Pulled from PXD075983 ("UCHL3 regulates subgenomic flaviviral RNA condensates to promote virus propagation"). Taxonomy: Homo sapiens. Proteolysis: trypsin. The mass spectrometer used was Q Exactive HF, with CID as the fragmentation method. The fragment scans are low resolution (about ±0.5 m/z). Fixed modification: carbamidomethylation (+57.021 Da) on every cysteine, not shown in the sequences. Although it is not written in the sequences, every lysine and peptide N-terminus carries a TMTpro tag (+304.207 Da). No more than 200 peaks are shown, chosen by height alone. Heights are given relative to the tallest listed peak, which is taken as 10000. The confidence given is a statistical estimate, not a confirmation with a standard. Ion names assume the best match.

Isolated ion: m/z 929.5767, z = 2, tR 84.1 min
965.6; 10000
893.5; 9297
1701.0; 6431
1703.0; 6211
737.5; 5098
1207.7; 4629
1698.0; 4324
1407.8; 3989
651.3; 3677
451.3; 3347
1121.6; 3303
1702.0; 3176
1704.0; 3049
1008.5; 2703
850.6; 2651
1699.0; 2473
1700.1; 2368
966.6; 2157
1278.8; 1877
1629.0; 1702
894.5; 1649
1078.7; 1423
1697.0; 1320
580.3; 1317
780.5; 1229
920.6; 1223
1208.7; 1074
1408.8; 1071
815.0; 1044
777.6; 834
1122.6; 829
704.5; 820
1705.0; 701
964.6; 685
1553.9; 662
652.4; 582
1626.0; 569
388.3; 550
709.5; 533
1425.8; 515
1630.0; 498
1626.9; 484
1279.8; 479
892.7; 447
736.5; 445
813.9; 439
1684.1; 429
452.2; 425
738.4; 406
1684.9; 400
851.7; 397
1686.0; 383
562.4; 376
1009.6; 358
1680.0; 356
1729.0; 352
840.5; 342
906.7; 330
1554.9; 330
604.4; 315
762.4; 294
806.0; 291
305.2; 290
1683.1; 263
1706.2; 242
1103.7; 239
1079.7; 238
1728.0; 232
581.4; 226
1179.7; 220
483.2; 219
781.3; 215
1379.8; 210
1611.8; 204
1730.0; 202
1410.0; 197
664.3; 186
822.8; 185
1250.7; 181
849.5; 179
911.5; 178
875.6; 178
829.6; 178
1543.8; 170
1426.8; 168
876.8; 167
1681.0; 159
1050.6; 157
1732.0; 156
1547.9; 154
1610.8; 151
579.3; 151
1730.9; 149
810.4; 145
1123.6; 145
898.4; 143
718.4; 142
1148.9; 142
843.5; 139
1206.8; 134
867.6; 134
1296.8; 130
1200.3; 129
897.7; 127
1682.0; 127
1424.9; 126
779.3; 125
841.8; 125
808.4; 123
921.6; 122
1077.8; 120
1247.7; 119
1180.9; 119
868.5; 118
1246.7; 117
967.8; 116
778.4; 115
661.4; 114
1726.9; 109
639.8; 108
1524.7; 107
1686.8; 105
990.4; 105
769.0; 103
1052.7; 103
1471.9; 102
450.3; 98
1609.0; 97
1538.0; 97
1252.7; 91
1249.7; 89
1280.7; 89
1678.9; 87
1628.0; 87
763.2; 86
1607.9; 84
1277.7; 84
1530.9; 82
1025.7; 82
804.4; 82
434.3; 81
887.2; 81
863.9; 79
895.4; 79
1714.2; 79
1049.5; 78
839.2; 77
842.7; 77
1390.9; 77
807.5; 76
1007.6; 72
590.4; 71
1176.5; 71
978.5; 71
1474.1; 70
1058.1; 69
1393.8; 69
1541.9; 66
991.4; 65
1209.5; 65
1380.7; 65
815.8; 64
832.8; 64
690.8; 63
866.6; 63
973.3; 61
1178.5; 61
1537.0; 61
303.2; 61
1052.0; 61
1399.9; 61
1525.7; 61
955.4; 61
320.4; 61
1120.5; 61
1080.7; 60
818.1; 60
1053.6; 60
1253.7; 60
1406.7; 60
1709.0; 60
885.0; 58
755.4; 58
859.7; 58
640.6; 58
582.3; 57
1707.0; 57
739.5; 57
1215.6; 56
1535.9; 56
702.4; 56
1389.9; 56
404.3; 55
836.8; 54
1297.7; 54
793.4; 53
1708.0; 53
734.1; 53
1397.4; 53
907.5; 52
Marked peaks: y1 451.3, y2 580.3, y3 651.3, y4 780.5, y5 893.5, y6 1008.5, y7 1121.6, b1 737.5, b2 850.6, b3 965.6, b4 1078.7, b5 1207.7, b6 1278.8, b7 1407.8, b7²⁺ 704.5, y2-H2O 562.4, y4-H2O 762.4, y7-H2O 1103.7, a1 709.5, a5 1179.7, a7 1379.8, precursor-H2O²⁺ 920.6, y1 isotope 452.2, y2 isotope 581.4, y3 isotope 652.4, b1 isotope 738.4, y4 isotope 781.3, b2 isotope 851.7, y5 isotope 894.5, b3 isotope 966.6, y6 isotope 1009.6, b4 isotope 1079.7, y7 isotope 1122.6, b5 isotope 1208.7, b6 isotope 1279.8, b7 isotope 1408.8
Best candidate: KIDLEAEK (99%)
PTMs: only the fixed ones
Chemical formula: C65[13C]21H147N13[15N]6O24
Intensity explained: 55%
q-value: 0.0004
Taxon: Homo sapiens
Residues the ladder does not order: none